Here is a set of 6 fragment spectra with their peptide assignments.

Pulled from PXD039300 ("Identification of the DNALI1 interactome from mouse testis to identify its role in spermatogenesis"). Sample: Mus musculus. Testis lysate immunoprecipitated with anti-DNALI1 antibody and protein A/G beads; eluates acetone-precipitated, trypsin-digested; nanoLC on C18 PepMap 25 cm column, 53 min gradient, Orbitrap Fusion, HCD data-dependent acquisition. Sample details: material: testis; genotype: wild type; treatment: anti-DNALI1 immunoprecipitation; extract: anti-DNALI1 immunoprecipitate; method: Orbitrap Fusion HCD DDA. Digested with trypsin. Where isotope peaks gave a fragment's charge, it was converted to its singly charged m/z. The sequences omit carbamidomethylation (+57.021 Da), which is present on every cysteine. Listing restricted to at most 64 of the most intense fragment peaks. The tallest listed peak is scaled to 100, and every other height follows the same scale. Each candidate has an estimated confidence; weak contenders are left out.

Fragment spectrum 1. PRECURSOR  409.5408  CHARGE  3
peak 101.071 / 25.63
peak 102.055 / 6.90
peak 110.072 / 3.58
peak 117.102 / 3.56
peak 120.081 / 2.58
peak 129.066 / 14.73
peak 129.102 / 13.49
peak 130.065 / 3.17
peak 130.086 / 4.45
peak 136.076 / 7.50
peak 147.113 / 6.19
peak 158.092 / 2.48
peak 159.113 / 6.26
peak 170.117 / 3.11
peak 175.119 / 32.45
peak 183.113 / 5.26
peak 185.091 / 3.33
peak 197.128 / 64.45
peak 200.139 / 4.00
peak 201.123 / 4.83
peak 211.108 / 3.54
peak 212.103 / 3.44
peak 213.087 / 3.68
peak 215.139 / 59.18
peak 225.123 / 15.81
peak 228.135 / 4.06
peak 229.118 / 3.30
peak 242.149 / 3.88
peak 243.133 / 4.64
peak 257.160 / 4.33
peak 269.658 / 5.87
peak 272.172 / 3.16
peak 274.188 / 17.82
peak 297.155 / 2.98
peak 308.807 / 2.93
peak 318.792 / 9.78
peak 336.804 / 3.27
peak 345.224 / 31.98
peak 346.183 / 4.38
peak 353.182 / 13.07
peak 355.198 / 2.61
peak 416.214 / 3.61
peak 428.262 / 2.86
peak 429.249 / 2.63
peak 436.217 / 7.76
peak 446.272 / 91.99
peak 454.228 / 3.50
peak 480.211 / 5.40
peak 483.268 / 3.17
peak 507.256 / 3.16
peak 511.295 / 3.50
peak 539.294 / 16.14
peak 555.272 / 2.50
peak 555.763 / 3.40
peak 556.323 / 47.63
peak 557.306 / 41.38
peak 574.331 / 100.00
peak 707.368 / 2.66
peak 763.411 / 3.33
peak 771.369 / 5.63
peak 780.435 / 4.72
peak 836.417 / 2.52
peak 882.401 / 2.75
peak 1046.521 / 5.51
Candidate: VQVEYKGEM(ox)K [high]
Modified residues: oxidation on M9
Ion assignments: 101.071 imm. Q | 102.055 imm. E | 129.102 y1-H2O | 130.086 y1-NH3 | 136.076 imm. Y | 147.113 y1 | 200.139 a2 | 211.108 b2-NH3 | 228.135 b2 | 416.214 y4-CH4SO | 480.211 y4 | 555.272 y9-H2O^2 | 555.763 y9-NH3^2 | 707.368 y6-CH4SO | 771.369 y6 | 836.417 y7-CH4SO | 882.401 y7-H2O

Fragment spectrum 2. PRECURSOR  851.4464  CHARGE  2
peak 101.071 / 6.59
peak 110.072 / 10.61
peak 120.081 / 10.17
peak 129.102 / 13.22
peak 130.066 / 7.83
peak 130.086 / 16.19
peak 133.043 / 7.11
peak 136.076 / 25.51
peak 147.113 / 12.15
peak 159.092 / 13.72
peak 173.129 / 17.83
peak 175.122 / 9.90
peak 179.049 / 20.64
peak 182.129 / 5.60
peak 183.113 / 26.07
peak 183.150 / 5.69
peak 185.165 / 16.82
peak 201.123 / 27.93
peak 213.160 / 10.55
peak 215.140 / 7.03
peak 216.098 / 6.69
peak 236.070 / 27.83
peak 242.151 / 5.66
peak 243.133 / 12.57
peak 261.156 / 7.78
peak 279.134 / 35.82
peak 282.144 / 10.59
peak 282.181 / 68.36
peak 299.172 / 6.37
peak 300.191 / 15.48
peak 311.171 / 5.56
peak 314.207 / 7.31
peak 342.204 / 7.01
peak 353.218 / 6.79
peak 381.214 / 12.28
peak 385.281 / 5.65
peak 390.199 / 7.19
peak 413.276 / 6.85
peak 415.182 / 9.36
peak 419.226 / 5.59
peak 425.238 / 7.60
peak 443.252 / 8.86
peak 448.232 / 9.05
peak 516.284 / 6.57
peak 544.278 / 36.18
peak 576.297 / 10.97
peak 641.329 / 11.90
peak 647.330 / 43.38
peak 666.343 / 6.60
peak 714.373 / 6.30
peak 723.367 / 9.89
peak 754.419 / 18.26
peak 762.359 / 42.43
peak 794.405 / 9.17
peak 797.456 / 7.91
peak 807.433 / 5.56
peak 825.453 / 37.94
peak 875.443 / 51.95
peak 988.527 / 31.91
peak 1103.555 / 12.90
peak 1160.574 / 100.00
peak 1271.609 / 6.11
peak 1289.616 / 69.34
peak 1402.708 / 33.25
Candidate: VTVLEGDILDAQCLR [very high]
Modified residues: only the fixed ones
Ion assignments: 101.071 imm. Q | 133.043 imm. C(cam) | 173.129 a2 | 175.122 y1 | 183.113 b2-H2O | 185.165 int VL-CO | 201.123 b2 | 213.160 int VL | 215.140 int LE-CO | 243.133 int LE | 282.181 b3-H2O | 300.191 b3 | 314.207 int TVL | 342.204 int VLE | 385.281 a4 | 413.276 b4 | 415.182 int LEGD | 443.252 int TVLE | 448.232 y3 | 576.297 y4 | 647.330 y5 | 714.373 b7 | 762.359 y6 | 875.443 y7 | 988.527 y8 | 1103.555 y9 | 1160.574 y10 | 1271.609 y11-H2O | 1289.616 y11 | 1402.708 y12

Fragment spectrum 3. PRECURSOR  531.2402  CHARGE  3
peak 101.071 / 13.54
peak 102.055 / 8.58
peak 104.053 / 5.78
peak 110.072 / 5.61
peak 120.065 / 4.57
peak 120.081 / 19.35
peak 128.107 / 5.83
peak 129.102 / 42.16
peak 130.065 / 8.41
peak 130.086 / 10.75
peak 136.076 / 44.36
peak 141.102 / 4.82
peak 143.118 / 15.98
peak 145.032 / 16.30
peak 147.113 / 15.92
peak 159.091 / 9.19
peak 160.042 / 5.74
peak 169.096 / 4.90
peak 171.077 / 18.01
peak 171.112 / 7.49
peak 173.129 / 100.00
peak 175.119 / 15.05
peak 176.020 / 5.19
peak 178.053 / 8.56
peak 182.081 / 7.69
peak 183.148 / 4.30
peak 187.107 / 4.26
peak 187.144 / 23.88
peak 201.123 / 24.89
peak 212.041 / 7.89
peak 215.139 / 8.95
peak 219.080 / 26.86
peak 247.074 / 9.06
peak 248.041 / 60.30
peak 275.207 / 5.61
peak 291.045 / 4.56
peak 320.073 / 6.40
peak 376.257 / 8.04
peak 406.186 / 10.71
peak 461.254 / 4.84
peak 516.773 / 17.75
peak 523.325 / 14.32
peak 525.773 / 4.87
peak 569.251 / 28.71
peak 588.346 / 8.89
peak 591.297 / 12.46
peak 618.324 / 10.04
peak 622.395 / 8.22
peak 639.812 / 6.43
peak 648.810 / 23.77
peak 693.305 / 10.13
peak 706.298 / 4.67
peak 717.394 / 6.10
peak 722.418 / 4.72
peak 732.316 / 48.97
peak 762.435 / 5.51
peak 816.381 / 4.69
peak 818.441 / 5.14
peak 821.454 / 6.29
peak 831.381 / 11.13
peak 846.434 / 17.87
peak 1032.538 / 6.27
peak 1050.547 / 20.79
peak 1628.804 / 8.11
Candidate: SLASEDSAVYYCAR [high]
Modified residues: only the fixed ones
Ion assignments: 102.055 imm. E | 136.076 imm. Y | 173.129 a2 | 175.119 y1 | 201.123 b2 | 406.186 y3 | 569.251 y4 | 732.316 y5 | 831.381 y6

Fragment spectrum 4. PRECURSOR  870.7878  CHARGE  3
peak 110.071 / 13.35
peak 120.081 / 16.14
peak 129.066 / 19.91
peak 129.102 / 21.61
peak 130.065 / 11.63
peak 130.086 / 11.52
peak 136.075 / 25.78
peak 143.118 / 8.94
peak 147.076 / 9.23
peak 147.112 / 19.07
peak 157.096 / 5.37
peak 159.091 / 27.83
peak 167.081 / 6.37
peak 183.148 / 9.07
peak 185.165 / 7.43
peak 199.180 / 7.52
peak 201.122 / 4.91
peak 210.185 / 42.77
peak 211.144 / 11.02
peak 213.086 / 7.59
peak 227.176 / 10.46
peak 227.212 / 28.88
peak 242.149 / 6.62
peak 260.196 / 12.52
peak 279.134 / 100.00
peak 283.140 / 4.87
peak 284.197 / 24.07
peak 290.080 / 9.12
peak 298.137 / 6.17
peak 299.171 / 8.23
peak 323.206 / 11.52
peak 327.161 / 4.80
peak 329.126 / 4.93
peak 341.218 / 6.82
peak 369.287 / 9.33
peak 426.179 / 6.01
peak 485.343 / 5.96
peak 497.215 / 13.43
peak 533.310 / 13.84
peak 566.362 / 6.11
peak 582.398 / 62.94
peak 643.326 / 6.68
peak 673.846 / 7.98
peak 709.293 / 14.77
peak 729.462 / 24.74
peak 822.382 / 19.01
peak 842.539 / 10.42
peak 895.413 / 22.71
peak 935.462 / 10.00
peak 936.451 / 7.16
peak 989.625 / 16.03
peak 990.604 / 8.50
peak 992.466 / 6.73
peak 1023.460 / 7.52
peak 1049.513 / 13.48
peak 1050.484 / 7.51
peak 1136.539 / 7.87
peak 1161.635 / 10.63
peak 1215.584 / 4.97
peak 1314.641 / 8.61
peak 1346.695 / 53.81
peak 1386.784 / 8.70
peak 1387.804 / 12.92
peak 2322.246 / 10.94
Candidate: ECPPCAAPDLLGGPSVFIFPPKIK [high]
Modified residues: only the fixed ones
Ion assignments: 120.081 imm. F | 129.102 y1-H2O | 130.086 y1-NH3 | 147.112 y1 | 260.196 y2 | 290.080 b2 | 485.343 y4 | 582.398 y5 | 729.462 y6 | 842.539 y7 | 989.625 y8

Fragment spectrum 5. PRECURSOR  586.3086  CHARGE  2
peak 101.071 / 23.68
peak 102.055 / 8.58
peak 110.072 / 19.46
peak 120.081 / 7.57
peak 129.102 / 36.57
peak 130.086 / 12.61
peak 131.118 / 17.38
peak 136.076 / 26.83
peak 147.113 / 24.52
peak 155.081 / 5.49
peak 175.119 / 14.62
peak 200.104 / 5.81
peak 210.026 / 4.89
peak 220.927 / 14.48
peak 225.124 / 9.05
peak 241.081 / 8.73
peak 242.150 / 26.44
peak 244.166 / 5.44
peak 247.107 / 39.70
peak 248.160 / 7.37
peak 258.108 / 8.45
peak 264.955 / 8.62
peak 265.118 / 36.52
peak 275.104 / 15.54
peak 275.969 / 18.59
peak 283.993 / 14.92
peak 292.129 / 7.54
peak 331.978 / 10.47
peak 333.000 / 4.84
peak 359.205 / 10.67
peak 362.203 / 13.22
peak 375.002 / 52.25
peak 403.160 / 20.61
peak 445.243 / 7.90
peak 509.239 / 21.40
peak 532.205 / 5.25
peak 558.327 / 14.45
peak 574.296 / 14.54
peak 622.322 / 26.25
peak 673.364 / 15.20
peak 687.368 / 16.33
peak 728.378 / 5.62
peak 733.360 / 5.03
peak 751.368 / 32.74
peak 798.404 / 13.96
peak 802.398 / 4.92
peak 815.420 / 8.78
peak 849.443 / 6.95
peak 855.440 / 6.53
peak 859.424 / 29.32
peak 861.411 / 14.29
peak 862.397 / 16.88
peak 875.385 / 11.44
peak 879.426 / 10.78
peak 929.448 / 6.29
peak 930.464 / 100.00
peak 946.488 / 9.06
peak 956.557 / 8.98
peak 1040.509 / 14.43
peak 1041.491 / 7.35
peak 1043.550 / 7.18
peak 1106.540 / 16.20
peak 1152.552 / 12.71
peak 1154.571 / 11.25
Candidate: IQAGEVSQPSR [high]
Modified residues: none
Ion assignments: 101.071 imm. Q | 102.055 imm. E | 175.119 y1 | 225.124 b2-NH3 | 242.150 b2 | 258.108 int AGE | 359.205 y3 | 574.296 y5 | 673.364 y6 | 802.398 y7 | 859.424 y8 | 930.464 y9 | 1040.509 y10-H2O | 1041.491 y10-NH3

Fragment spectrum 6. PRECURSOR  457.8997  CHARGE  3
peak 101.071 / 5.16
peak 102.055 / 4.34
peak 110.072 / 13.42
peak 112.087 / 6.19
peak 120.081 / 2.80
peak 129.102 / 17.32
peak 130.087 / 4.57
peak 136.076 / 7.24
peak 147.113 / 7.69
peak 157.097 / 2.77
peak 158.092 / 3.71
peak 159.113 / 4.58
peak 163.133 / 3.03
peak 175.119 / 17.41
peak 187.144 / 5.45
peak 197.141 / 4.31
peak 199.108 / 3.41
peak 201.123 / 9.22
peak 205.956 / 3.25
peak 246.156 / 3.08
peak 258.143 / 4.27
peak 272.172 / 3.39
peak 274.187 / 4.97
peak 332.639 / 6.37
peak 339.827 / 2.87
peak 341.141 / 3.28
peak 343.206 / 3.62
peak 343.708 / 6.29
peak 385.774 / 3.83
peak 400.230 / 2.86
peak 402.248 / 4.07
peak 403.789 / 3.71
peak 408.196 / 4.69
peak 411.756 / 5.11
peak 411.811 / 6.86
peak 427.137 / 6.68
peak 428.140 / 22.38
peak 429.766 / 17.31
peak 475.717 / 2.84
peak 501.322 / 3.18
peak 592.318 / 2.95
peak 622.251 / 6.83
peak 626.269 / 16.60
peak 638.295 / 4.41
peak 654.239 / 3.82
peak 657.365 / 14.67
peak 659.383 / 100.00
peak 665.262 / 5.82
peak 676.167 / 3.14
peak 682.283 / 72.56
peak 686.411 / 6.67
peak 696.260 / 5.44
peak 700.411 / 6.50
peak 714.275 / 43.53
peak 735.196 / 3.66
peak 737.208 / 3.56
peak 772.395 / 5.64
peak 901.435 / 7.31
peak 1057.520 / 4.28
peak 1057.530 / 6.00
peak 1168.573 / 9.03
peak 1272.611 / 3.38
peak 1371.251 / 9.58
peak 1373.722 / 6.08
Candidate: VSQGVEDGPEAKR [high]
Modified residues: none
Ion assignments: 101.071 imm. Q | 102.055 imm. E | 112.087 imm. R-NH3 | 158.092 y1-NH3 | 159.113 a2 | 175.119 y1 | 657.365 y6 | 772.395 y7 | 901.435 y8 | 1057.530 y10 | 1168.573 y11-NH3 | 1272.611 y12